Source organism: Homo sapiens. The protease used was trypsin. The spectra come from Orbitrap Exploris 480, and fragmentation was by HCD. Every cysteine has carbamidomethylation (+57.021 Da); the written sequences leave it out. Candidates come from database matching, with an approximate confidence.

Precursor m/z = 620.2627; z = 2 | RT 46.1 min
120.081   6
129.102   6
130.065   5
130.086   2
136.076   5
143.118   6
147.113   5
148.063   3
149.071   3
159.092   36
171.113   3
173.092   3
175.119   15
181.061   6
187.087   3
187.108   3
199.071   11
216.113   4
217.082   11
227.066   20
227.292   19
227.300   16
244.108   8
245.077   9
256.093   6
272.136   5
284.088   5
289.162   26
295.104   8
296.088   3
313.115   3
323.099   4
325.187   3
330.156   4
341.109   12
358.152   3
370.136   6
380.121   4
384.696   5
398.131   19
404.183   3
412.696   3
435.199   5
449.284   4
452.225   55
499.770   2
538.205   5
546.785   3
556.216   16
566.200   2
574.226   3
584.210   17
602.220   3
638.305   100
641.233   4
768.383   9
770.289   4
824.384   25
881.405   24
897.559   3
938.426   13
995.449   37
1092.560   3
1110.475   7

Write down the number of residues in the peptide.
A total of 10 residues.

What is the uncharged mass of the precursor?
In daltons, 1238.511, from (m/z − 1.00728) × 2.

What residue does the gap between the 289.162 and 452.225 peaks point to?
gap=163.063; residue=tyrosine (Y); residue mass=163.063

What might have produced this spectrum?
EDGGGWWYNR
How sure: confident

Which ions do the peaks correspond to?
175.119	y1
289.162	y2
452.225	y3
638.305	y4
824.384	y5
412.696	y5(2+)
881.405	y6
938.426	y7
995.449	y8
1110.475	y9
245.077	b2
602.220	b6
272.136	y2-17
435.199	y3-17
404.183	y5-17(2+)
227.066	b2-18
284.088	b3-18
341.109	b4-18
398.131	b5-18
584.210	b6-18
770.289	b7-18
217.082	a2
574.226	a6
216.113	internal-GW-28
244.108	internal-GW
358.152	internal-GGGW
136.076	immonium Y
159.092	immonium W

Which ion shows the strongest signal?
Assignment for m/z 638.305: y4, i.e. the last 4 residues (WYNR), charge 1+.

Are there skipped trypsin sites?
Missed sites: 0.

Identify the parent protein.
Fibrinogen beta chain (FGB, P02675), residues 427 to 436.